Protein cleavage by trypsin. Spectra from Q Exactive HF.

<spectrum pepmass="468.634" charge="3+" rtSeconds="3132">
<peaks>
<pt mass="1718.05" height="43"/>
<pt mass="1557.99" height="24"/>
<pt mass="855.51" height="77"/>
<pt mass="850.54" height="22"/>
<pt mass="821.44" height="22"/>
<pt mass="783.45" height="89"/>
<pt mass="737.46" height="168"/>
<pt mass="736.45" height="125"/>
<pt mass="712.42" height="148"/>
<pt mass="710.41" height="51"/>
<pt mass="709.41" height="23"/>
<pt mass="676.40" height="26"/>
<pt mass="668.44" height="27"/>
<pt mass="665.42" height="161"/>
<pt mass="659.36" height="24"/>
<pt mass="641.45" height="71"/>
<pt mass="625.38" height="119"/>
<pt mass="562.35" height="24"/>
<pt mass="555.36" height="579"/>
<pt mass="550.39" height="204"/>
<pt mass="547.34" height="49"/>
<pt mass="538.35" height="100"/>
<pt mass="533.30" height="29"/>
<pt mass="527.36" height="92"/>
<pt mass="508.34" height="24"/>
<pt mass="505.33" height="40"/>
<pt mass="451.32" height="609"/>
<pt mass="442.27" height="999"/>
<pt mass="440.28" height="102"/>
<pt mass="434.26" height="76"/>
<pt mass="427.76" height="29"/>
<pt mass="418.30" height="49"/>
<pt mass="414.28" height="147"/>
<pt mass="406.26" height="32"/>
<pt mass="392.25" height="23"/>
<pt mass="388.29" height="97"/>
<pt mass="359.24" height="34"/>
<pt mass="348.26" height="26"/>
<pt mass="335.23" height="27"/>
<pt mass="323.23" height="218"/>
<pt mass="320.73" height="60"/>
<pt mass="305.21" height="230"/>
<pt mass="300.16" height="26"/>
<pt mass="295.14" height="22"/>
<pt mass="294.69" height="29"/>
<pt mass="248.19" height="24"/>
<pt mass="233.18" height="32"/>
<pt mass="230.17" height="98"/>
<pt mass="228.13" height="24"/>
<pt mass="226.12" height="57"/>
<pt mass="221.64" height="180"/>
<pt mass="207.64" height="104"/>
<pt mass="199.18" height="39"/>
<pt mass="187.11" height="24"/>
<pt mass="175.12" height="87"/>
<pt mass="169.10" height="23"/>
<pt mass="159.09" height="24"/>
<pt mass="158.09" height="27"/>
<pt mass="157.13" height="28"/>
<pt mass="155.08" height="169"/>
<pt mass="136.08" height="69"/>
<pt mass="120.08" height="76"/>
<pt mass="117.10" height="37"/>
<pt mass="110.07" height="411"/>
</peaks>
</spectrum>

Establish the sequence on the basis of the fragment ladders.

Precursor at m/z 468.634 and 3+, hence neutral mass 1402.880 Da.

y series from the C-terminal end, starting value H2O + H+ (19.018):
y1 451.32: +432.30 = K(+304.21)
y2 550.39: +99.07 = V
y3 665.42: +115.03 = D
y4 736.45: +71.03 = A
Last y -> MH+ (whole peptide): 667.44 = an open gap

b series, N-terminal residue first, counted from a proton (1.007):
b1 442.27: +441.26 = H with the terminal +304.21
b2 555.36: +113.09 = L/I
b3 668.44: +113.08 = L/I

Matched to [TMTpro]-HLIADVK[TMTpro], 1402.879 Da calc. These steps cannot tell L from I.

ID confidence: firm, 99%
Labelled peaks: 451.32 = y(1), 550.39 = y(2), 665.42 = y(3), 736.45 = y(4), 442.27 = b(1), 221.64 = b(1)²⁺, 555.36 = b(2), 668.44 = b(3), 427.76 = b(5)²⁺, 414.28 = a(1), 527.36 = a(2), 300.16 = internal IAD, 110.07 = H immonium, 305.21 = cleaved tag